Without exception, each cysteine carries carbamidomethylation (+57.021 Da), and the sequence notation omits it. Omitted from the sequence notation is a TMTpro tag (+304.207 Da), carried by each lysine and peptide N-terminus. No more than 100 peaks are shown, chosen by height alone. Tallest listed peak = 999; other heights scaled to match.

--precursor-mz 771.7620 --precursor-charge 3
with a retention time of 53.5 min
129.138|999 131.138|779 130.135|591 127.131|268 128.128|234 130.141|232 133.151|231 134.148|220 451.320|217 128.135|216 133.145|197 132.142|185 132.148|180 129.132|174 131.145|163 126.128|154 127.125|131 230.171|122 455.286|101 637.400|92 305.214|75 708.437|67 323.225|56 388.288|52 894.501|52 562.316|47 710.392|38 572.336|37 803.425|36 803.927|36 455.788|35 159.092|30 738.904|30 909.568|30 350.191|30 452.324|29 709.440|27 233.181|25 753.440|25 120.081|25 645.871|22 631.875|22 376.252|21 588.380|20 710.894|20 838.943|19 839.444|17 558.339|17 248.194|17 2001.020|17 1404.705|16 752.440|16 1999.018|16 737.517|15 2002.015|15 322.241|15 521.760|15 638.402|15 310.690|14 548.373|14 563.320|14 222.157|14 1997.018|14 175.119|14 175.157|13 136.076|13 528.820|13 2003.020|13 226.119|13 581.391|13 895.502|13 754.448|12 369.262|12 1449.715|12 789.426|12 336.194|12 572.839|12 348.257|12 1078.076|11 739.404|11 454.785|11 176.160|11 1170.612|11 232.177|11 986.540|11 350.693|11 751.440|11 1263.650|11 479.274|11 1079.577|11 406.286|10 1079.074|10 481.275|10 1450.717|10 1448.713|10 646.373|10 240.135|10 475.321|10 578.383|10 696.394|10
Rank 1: KGDFSFEGEAWK
Probability correct: 99%
Mods: only the fixed ones
Theoretical neutral mass: 2312.2623 Da
Intensity explained: 87%
From protein: Ribosomal protein S6 kinase (Rps6ka5, D3ZY17)
Location: 671-682
Order not fixed by the main ion series: G2-D3
Assigned peaks:
y1 451.32
y2 637.40
y3 708.44
y5 894.50
y7 1170.61
y9 1404.71
b1 737.52
b1++ 369.26
b3 909.57
b3++ 455.29
b4++ 528.82
b5++ 572.34
b6++ 645.87
b7++ 710.39
b8++ 738.90
b9++ 803.43
b10++ 838.94
y2-NH3++ 310.69
F immonium 120.08
W immonium 159.09
whole tag 305.21
reporter ion 126.13
reporter ion 127.13
reporter ion 127.13
reporter ion 128.13
reporter ion 128.14
reporter ion 129.13
reporter ion 129.14
reporter ion 130.14
reporter ion 130.14
reporter ion 131.14
reporter ion 131.15
reporter ion 132.14
reporter ion 132.15
reporter ion 133.15
reporter ion 133.15
reporter ion 134.15
y1 13C 452.32
b3++ 13C 455.79
b5++ 13C 572.84
y2 13C 638.40
b6++ 13C 646.37
y3 13C 709.44
b7++ 13C 710.89
b8++ 13C 739.40
b9++ 13C 803.93
b10++ 13C 839.44
y5 13C 895.50

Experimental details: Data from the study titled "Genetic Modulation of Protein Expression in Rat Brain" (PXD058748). Sample organism: Rattus norvegicus. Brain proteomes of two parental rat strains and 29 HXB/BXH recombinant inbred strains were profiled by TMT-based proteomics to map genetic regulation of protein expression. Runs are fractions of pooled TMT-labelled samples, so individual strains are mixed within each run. Whole brain lysed in urea, Lys-C and trypsin digestion, 11-plex or 16-plex TMT labelling, offline basic reversed-phase fractionation, acidic LC-MS/MS on Orbitrap Fusion. The sample: material: whole brain. The protein sample was treated with trypsin for digestion. Instrument used: Orbitrap Fusion. Fragmentation used: HCD.